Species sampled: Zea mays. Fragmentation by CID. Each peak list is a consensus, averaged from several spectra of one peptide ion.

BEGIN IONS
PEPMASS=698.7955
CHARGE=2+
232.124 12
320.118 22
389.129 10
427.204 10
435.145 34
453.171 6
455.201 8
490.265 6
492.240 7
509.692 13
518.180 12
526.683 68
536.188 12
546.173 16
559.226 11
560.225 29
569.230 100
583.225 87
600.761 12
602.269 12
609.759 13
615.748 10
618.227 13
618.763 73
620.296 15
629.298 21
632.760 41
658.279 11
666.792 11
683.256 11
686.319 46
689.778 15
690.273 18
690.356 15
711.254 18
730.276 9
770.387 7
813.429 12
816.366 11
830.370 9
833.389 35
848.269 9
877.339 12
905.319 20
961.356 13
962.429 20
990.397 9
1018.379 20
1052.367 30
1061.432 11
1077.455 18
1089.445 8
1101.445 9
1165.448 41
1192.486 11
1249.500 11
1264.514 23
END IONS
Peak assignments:
* 583.23 = b10++
* 526.68 = b9++
* 686.32 = y6+
* 632.76 = b11++
* 1165.45 = b10+
* 833.39 = y7+
* 435.15 = b4+
* 1052.37 = b9+
* 1264.51 = b11+
* 320.12 = b3+
* 629.30 = y5+
* 962.43 = y8+
* 905.32 = b8+
* 690.27 = p-NH3++
* 711.25 = b6+
* 1077.46 = y9+
* 546.17 = b5-H2O+
* 689.78 = p-H2O++
* 877.34 = a8+
* 232.12 = y2+
* 1249.50 = y11+
* 666.79 = p-CH4SO++
* 683.26 = a6+
* 1192.49 = y10+
* 816.37 = y7-NH3+
* 1101.45 = b10-CH4SO+
* 455.20 = int GHM[+15.9949]L
* 492.24 = y4+
* 453.17 = b8++
Call: FGDDEFGHM[+15.9949]LVN
Probability: 99%
Mods: oxidation on M9 | Explained intensity: 58% | Order not shown by the fragments: none